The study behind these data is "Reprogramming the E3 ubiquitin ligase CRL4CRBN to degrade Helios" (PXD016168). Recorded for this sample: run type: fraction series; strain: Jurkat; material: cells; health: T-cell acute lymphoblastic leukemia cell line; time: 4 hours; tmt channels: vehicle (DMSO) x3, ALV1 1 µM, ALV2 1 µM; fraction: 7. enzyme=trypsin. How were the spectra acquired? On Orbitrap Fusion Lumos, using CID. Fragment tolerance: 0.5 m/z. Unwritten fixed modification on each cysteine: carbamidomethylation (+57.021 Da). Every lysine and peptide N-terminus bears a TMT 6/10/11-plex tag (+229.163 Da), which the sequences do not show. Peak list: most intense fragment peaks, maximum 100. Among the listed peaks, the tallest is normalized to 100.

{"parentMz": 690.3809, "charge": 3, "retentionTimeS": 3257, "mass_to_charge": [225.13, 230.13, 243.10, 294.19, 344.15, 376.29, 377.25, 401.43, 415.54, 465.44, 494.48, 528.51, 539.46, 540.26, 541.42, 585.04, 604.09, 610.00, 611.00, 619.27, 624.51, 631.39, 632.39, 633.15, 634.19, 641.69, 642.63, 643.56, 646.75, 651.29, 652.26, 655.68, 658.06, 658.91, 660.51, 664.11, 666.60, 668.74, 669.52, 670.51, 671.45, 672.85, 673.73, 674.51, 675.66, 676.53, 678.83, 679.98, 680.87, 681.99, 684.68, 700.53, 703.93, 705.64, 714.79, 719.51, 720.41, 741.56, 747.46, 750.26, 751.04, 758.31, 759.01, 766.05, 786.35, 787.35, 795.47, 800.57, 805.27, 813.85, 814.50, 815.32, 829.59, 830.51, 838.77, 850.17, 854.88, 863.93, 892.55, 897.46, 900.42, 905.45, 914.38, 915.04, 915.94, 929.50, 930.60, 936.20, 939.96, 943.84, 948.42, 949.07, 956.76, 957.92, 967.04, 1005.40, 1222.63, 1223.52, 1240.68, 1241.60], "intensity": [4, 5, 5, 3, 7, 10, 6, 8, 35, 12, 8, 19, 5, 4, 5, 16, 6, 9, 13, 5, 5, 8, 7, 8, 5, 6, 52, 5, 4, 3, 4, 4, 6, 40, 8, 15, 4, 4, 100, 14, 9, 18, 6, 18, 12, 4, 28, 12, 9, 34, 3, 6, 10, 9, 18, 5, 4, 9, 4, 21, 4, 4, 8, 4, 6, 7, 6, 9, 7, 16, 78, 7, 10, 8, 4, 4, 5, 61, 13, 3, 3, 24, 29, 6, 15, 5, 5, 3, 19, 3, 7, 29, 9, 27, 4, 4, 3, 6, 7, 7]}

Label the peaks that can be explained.
  243.10 y2 +SH
  344.15 y3 +T
  786.35 y8
  1240.68 y12
  700.53 b2 +KI
  829.59 b3 +E
  415.54 b3²⁺
  528.51 b5²⁺ +PE
  585.04 b6²⁺ +L
  642.63 b7²⁺ +D
  714.79 b9²⁺ +GS
  750.26 b10²⁺ +A
  813.85 b11²⁺ +Q
  863.93 b12²⁺ +V
  914.38 b13²⁺ +T
  957.92 b14²⁺ +S
  225.13 y2-H2O
  705.64 b9-H2O²⁺

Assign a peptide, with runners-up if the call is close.
1. KIEPELDGSAQVTSH (0.99)

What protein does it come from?
Glucose-6-phosphate isomerase (GPI, P06744), residues 524 to 538.